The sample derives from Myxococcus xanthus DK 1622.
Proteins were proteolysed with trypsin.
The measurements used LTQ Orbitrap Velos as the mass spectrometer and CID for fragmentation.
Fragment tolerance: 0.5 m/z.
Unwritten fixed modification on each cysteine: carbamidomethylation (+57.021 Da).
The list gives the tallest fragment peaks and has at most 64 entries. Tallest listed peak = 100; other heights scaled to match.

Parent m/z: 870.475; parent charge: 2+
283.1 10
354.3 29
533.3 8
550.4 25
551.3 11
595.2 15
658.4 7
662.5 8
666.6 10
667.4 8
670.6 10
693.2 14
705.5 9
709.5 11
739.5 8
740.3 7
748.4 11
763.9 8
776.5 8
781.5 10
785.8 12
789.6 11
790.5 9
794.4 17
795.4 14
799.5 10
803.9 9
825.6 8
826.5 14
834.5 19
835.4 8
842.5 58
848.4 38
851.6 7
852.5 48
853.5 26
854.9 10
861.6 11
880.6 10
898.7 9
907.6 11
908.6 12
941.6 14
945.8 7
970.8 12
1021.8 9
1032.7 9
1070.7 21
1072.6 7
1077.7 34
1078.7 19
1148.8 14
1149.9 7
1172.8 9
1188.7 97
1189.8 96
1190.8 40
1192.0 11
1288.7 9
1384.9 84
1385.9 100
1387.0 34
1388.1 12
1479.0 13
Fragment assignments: 670.6: b7; 781.5: b8-H2O; 799.5: b8; 825.6: y7-NH3; 842.5: y7; 861.6: p-H2O^2+; 880.6: b9-H2O; 898.7: b9; 941.6: y8; 1070.7: y9; 1479.0: b14
Best candidate: LVTADGIEVPLKLEQD
Reliability: medium, 65%
Observed mass: 1738.935 Da